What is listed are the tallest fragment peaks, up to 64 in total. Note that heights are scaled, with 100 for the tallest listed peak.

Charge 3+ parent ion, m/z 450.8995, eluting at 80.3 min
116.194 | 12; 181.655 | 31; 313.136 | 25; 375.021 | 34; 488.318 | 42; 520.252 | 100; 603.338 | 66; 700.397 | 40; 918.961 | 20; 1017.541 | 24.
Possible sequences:
  RTFDMPDSLIR - 90%
Precursor error: +0.4 ppm
Bond coverage: 4 of 10
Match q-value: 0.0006
Peak labels:
520.252,b4
603.338,y5
488.318,y4
700.397,y6

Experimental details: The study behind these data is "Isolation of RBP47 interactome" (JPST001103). The sample is from Arabidopsis thaliana. The sample: material: leaf; extract: anti-GFP immunoprecipitate, on-bead tryptic digest. Proteolytic enzyme: trypsin. These spectra were measured on LTQ Orbitrap.